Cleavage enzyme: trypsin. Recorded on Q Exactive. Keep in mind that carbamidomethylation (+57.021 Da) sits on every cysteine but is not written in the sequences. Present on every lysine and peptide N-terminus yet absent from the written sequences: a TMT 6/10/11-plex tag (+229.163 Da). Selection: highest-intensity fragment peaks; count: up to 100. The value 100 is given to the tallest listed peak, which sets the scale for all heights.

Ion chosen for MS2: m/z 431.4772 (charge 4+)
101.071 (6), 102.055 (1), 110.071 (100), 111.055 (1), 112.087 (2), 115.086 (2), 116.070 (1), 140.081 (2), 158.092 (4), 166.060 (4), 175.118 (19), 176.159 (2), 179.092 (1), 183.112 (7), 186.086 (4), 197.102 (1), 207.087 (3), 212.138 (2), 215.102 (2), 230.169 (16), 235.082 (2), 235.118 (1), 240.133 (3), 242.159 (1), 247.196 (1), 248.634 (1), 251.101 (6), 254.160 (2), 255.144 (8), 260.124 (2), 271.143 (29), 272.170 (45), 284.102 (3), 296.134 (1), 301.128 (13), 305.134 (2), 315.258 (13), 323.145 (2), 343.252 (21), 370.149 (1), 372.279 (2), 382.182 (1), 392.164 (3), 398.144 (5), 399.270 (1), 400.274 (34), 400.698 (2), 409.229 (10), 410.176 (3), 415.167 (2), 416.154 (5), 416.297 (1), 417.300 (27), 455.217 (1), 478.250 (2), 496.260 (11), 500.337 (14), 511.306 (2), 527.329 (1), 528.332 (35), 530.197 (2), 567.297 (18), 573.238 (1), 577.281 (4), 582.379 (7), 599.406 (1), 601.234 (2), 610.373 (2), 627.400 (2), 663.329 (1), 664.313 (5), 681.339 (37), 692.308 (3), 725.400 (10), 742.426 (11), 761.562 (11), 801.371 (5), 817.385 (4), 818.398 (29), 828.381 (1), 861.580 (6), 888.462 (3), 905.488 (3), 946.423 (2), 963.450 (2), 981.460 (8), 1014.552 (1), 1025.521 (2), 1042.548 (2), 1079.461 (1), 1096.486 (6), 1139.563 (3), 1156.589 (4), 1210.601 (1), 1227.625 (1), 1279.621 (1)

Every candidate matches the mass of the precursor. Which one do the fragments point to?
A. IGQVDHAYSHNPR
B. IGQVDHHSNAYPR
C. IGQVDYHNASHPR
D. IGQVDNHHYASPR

Answer: C (IGQVDYHNASHPR).

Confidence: 99%
Ion assignments: imm Q = 101.071 | imm H = 110.071 | imm R-NH3 = 112.087 | y1-NH3 = 158.092 | y1 = 175.118 | int GQ = 186.086 | int VD = 215.102 | cleaved tag = 230.169 | int HP = 235.118 | y4++ = 248.634 | y2-H2O = 254.160 | y2-NH3 = 255.144 | y2 = 272.170 | int ASH = 296.134 | int YH = 301.128 | a1 = 315.258 | int HNA = 323.145 | b1 = 343.252 | a2 = 372.279 | b2 = 400.274 | y7-H2O++ = 400.698 | y3 = 409.229 | int HNAS = 410.176 | int DYH = 416.154 | y4-H2O = 478.250 | y4 = 496.260 | a3 = 500.337 | b3-NH3 = 511.306 | b3 = 528.332 | int DYHN = 530.197 | y5 = 567.297 | a4 = 599.406 | b4-NH3 = 610.373 | b4 = 627.400 | y6-H2O = 663.329 | y6-NH3 = 664.313 | y6 = 681.339 | b5-NH3 = 725.400 | b5 = 742.426 | y7-NH3 = 801.371 | y7 = 818.398 | b6-NH3 = 888.462 | b6 = 905.488 | y8-H2O = 963.450 | y8 = 981.460 | a7 = 1014.552 | b7-NH3 = 1025.521 | b7 = 1042.548 | y9-NH3 = 1079.461 | y9 = 1096.486 | b8-NH3 = 1139.563 | b8 = 1156.589 | b9-NH3 = 1210.601 | b9 = 1227.625